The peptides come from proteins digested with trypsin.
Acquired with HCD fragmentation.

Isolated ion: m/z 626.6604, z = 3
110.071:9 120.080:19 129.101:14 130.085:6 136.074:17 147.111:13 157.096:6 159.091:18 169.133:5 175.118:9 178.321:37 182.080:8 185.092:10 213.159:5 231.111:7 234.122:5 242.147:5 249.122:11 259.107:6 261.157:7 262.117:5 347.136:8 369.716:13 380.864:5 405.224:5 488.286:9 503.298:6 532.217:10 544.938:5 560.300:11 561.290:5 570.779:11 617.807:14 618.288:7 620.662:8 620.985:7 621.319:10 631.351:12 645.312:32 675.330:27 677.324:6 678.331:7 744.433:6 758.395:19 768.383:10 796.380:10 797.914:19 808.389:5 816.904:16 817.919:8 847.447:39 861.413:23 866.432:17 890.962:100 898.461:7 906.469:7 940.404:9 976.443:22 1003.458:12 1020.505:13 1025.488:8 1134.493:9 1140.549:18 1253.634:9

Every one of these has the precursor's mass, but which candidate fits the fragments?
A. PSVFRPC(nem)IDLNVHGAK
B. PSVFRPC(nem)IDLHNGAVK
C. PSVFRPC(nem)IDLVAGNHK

Answer: B
For the b and y ions, the match counts are 10 for A, 12 for B and 10 for C.

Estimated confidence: 99%
Ion assignments: Imm-H (110.071), Imm-F (120.080), y_1-H2O (129.101), y_1-NH3 (130.085), y_1 (147.111), a_2 (157.096), b_2 (185.092), y_7++ (369.716), y_5 (488.286), b_9++ (570.779), prec-H2O+++ (620.662), prec-NH3+++ (620.985), prec-NH3+++ iso1 (621.319), y_13++ (797.914), b_14-NH3++ (808.389), b_14++ (816.904), y_14++ (847.447), b_15++ (866.432), y_15++ (890.962), b_9 (1140.549), b_10 (1253.634)